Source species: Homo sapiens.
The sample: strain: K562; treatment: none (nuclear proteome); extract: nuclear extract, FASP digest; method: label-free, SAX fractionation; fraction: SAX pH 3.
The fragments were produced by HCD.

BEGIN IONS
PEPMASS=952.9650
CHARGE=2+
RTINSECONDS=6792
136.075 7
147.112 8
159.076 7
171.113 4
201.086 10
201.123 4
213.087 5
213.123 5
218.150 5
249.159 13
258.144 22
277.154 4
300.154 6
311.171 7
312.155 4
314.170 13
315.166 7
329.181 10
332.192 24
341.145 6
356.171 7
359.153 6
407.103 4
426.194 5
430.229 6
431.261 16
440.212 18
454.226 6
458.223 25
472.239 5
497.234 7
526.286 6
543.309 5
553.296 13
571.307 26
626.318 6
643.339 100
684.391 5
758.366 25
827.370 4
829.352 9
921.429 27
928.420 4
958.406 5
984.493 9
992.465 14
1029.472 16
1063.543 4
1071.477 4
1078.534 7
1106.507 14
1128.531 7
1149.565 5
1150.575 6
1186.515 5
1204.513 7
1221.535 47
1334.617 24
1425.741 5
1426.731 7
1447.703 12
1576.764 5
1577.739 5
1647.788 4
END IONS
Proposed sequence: SAVAELIDNAYDPDVNAK - secure, 99%
Chemical formula: C82H129N21O31; Mass error: -0.5 ppm; Matched intensity: 78%; Bonds covered: 15 of 17; Protein: MORC family CW-type zinc finger protein 3 (MORC3, Q14149); Species: Homo sapiens; Precursor neutral mass: 1903.915 Da
Assignments: 136.075 imm. Y, 147.112 y1, 159.076 b2, 171.113 internal AV, 201.086 internal AE, 201.123 y2-NH3, 213.087 internal DP, 218.150 y2, 258.144 b3, 300.154 internal VAE, 311.171 b4-H2O, 312.155 internal PDV, 314.170 internal AEL, 315.166 y3-NH3, 329.181 b4, 332.192 y3, 426.194 internal PDVN, 430.229 a5, 431.261 y4, 440.212 b5-H2O, 458.223 b5, 497.234 internal PDVNA, 543.309 a6, 553.296 b6-H2O, 571.307 b6, 626.318 y6-NH3, 643.339 y6, 684.391 b7, 758.366 y7, 921.429 y8, 984.493 b10, 992.465 y9, 1106.507 y10, 1204.513 y11-NH3, 1221.535 y11, 1334.617 y12, 1447.703 y13, 1647.788 y15